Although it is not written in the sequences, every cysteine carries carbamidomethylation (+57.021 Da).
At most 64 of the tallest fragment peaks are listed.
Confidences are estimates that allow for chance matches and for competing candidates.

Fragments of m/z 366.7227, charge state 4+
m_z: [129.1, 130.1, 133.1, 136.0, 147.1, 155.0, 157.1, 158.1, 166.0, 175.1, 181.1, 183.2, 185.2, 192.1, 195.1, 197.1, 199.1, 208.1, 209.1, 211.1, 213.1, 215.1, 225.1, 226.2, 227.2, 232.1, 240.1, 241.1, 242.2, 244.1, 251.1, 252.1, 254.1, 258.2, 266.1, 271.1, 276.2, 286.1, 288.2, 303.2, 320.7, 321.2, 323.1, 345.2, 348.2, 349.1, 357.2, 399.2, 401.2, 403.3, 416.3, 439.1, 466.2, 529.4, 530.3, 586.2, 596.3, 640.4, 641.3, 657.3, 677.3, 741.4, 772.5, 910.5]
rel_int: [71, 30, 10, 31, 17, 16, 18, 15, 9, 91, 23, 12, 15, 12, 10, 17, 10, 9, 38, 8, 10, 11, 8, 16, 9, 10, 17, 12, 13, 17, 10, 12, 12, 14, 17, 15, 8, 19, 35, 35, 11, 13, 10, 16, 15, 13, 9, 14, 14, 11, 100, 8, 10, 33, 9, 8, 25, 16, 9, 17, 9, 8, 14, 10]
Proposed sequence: LAHKEIDQILKR (0.99)
Chemical formula: C65H114N20O18 | Calculated monoisotopic mass: 1462.8620 Da | Precursor error: -0.2 ppm | Explained intensity: 35% | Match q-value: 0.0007 | Protein match: Bifunctional aspartokinase/homoserine dehydrogenase 2 (metL, P00562) | Location: 332-343 | Protein's organism: Escherichia coli
Matched peaks:
175.1: y1
303.2: y2
416.3: y3
209.1: y3++
529.4: y4
657.3: y5
772.5: y6
286.1: y2-NH3
399.2: y3-NH3
157.1: a2 or y1-H2O
640.4: y10++ or y5-NH3
530.3: y4 M+1

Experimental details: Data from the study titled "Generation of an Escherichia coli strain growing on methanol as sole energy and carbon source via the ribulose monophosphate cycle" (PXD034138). Sample organism: Escherichia coli. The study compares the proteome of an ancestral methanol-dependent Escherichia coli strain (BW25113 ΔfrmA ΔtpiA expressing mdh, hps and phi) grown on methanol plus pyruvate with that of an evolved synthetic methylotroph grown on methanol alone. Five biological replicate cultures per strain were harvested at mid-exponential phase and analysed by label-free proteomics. Sample details: material: cells. Protein cleavage by trypsin. These spectra were measured on Orbitrap Fusion Lumos. Fragments were measured at unit resolution, so match them within 0.5 m/z.